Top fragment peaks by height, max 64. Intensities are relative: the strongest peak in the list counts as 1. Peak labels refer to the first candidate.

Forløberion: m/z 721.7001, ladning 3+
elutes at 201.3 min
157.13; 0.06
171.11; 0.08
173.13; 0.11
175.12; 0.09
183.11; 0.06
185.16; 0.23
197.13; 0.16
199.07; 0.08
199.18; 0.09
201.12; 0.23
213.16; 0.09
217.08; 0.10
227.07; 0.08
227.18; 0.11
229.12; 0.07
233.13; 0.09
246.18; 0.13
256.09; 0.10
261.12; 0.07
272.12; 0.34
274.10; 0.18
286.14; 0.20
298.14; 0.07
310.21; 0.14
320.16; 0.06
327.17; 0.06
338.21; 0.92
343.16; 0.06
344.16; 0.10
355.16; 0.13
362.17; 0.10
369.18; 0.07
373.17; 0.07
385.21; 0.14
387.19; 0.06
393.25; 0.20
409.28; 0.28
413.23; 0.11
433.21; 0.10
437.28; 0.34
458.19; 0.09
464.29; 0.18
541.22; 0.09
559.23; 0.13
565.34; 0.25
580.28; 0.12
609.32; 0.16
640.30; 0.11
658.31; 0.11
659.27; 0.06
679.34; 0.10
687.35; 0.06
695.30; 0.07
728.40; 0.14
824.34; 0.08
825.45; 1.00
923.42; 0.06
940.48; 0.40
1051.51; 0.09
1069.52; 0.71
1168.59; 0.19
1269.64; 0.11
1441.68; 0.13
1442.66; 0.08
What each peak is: internal IG 171.11, internal TV-CO 173.13, internal TV-H2O 183.11, internal LV-CO 185.16, y3++ 197.13, internal DT-H2O 199.07, internal IL-CO 199.18, internal TV 201.12, internal LV 213.16, internal DT 217.08, internal IL 227.18, internal DI 229.12, internal PY-CO 233.13, y2 246.18, internal GDT-H2O 256.09, internal PY 261.12, internal VGD 272.12, internal GDT 274.10, internal GDI 286.14, a3 310.21, internal TAF 320.16, b3 338.21, internal GDIG 343.16, internal PYT-H2O 344.16, internal PYT 362.17, internal GDTV 373.17, internal LVGD 385.21, internal IGDT 387.19, y3 393.25, a4 409.28, y7++ 413.23, internal PYTA 433.21, b4 437.28, y4 464.29, y5 565.34, internal PYTAF 580.28, b6 609.32, internal PYTAFV 679.34, y6 728.40, y7 825.45, y8 940.48, y9-H2O 1051.51, y9 1069.52, y10 1168.59, y11 1269.64, y13 1441.68
Best hit: [-17.0265]-QILVGDIGDTVEDPYTAFVK (near certain)
Modifications: cyclisation to pyroglutamate on the N-terminus
Chemical formula: C99H151N21O33
Monoisotopic mass: 2162.0783 Da
Precursor error: +0.1 ppm
Backbone bonds with an ion: 14 of 19
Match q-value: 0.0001
Organism: Taeniopygia guttata
Order not shown by the fragments: Q1-L3, G5-D6, G8-D9, V19-K20

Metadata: Origin (species): Taeniopygia guttata. The study characterises the germline-restricted chromosome (GRC) of the zebra finch and tests whether GRC-linked gene paralogs are translated. Testes from seven males and ovaries from two females were analysed by gel-fractionated shotgun proteomics, searching for peptides specific to GRC-linked versus autosomal paralogs. The sample: run type: fraction series; extract: RIPA buffer protein extract, SDS-PAGE in-gel tryptic digest. Proteolytic enzyme: trypsin. Mass spectrometer: Q Exactive. Fragmentation method: HCD.